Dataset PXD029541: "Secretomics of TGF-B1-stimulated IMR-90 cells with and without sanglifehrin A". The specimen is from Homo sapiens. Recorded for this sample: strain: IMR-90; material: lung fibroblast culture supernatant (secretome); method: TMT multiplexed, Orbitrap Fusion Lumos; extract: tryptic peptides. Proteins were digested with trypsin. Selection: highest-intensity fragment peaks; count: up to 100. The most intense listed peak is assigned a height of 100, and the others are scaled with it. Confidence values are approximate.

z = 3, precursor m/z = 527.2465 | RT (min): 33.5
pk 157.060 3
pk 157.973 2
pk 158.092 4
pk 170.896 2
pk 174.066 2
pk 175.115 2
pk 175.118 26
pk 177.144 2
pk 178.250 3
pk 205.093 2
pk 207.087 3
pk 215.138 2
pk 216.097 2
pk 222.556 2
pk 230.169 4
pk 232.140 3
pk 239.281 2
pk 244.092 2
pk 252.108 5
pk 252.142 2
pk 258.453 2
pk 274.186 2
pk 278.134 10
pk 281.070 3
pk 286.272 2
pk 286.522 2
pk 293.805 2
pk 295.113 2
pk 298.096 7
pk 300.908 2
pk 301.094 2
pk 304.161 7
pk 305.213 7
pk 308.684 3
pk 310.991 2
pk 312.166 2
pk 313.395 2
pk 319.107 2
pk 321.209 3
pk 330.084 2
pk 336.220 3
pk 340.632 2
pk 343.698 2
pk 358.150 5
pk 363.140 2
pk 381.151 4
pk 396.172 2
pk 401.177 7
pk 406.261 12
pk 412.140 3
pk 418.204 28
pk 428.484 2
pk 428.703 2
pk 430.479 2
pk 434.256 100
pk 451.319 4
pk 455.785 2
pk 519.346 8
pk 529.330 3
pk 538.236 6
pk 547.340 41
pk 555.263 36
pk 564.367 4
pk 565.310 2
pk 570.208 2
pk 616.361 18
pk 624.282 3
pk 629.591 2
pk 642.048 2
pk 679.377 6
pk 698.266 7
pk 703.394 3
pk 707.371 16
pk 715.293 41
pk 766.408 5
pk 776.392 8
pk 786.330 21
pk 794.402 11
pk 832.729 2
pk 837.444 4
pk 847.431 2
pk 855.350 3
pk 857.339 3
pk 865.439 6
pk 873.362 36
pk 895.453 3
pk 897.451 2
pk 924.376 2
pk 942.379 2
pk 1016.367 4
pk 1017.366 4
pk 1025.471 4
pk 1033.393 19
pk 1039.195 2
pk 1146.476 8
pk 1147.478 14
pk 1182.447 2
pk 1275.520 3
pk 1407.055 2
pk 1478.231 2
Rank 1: (tmtpro)-ELC(cam)SAC(cam)HNER (very high)
Modified residues: a TMTpro tag on the N-terminus, carbamidomethylation on C3 and carbamidomethylation on C6
Formula: C56[13C]7H103N19[15N]2O22S2
Calculated mass: 1578.7204 Da
Mass error: -1.7 ppm
Bonds covered: 9 of 9
Source protein: Sulfhydryl oxidase 1 (QSOX1, O00391)
Protein's organism: Homo sapiens
Precursor neutral mass: 1578.718 Da
Ions assigned: 158.092: y1-NH3+, 175.118: y1+, 216.097: internal NE-CO, 244.092: internal NE, 252.108: internal HN, 278.134: y4++, 298.096: internal C(cam)H, 301.094: internal C(cam)SA-H2O, 304.161: y2+, 305.213: tag ion, 319.107: internal C(cam)SA, 358.150: y5++, 363.140: internal HNE-H2O, 381.151: internal HNE, 401.177: y3-NH3+, 406.261: a1+, 412.140: internal C(cam)HN, 418.204: y3+, 434.256: b1+, 519.346: a2+, 529.330: b2-H2O+, 538.236: y4-NH3+, 547.340: b2+, 555.263: y4+, 679.377: a3+, 698.266: y5-NH3+, 707.371: b3+, 715.293: y5+, 766.408: a4+, 776.392: b4-H2O+, 786.330: y6+, 794.402: b4+, 837.444: a5+, 847.431: b5-H2O+, 855.350: y7-H2O+, 865.439: b5+, 873.362: y7+, 1016.367: y8-NH3+, 1017.366: y8-NH3+ iso1, 1025.471: b6+, 1033.393: y8+, 1146.476: y9+